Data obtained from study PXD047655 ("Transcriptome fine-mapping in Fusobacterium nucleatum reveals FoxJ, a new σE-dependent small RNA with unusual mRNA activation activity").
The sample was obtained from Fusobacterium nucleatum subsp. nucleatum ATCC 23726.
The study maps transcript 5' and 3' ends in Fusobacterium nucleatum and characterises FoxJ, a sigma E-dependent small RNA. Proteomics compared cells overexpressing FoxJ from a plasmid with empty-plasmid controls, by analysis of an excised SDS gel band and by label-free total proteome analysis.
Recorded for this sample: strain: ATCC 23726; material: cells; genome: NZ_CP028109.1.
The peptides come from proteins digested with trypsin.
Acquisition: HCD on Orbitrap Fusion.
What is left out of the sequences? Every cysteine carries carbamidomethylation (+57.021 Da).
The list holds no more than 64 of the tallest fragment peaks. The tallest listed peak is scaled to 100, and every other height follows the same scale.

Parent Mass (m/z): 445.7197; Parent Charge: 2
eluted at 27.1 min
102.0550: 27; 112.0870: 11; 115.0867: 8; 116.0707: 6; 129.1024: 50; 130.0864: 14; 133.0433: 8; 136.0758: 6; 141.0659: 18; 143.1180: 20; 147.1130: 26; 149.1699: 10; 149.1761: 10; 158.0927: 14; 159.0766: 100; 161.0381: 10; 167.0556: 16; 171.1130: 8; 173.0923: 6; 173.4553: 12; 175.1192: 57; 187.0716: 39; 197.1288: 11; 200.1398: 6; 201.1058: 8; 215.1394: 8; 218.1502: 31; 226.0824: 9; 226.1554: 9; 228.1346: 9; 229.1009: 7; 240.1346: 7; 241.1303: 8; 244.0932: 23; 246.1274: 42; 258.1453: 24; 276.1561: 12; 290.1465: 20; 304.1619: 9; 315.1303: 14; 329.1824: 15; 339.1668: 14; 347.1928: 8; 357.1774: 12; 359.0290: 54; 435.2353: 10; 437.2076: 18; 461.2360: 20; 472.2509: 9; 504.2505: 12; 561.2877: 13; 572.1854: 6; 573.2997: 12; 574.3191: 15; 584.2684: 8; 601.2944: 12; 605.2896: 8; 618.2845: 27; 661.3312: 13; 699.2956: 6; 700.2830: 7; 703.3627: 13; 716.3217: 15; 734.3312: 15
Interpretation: RESVEDR (fairly high, 90%)
Modifications: none | Chemical formula: C34H59N13O15 | Error: -0.6 ppm | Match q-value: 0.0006 | Species: Fusobacterium nucleatum | Precursor neutral mass: 889.425 Da | Termini: one end was not made by the enzyme | Order not shown by the fragments: S3-V4
Fragment assignments: 175.12 [y1] | 102.06 [immonium E] | 290.15 [y2] | 437.21 [prec-17(2+)] | 716.32 [b6] | 734.33 [y6] | 158.09 [y1-17] | 573.30 [a5] | 601.29 [b5] | 112.09 [immonium R-17] | 472.25 [b4] | 605.29 [y5] | 584.27 [b5-17] | 699.30 [b6-17]
Likely interfering peptide: DAEINEAK, charge 2, m/z 445.22; its peaks: 147.11 [y1] | 187.07 [b2] | 218.15 [y2] | 347.19 [y3] | 461.24 [y4] | 574.32 [y5] | 703.36 [y6]